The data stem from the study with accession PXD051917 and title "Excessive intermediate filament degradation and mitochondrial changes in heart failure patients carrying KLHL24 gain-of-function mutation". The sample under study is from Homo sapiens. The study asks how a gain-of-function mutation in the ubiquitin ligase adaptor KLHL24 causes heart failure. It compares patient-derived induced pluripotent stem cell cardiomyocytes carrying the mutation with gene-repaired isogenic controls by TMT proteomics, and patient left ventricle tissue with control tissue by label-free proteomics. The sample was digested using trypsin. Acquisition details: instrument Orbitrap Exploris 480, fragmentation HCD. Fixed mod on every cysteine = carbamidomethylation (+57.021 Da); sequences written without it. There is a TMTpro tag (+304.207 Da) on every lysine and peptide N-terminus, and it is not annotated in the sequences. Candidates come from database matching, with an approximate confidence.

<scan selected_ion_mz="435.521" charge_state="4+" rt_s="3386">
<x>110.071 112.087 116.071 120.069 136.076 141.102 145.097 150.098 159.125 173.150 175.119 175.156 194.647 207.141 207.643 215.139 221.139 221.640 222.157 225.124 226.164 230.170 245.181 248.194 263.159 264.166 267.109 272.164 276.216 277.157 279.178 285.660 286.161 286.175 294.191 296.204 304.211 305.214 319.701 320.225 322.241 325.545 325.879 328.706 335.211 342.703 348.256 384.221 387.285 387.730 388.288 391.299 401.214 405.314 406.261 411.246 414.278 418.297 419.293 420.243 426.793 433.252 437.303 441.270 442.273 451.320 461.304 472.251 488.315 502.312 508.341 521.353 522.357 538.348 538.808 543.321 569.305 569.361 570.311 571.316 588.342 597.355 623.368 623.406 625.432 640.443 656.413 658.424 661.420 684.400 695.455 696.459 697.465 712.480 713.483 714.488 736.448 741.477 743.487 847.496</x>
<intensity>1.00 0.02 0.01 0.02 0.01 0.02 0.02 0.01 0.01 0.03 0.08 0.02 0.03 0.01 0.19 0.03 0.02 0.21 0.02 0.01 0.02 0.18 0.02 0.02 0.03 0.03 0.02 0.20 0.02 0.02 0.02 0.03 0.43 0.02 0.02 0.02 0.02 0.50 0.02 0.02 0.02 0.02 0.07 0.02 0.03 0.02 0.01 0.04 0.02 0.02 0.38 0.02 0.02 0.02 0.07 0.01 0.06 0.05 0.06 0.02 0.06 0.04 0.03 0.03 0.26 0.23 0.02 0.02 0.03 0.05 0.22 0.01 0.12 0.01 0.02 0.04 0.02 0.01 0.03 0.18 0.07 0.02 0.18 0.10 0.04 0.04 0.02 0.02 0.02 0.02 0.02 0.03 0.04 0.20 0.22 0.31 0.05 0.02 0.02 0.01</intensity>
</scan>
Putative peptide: EHKLDGK
Estimated probability: 0.90
Other candidates: none
Elemental formula: C59[13C]21H134N14[15N]6O21
Matched intensity: 42%
Backbone bonds with an ion: 5 of 6
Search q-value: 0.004
Protein: Heterogeneous nuclear ribonucleoprotein D-like (HNRNPDL, O14979)
Observed mass: 1738.055 Da
Order not fixed by the main ion series: E1-H2
Labelled peaks: 110.07 -> immonium H; 305.21 -> cleaved tag; 286.16 -> b2 2+; 451.32 -> y1; 508.34 -> y2; 571.32 -> b2; 623.37 -> y3; 406.26 -> a1; 736.45 -> y4; 502.31 -> b3 2+; 543.32 -> a2; 335.21 -> b3 3+; 661.42 -> int KLD; 277.16 -> b2-H2O 2+; 226.16 -> y1 2+; 411.25 -> b5 3+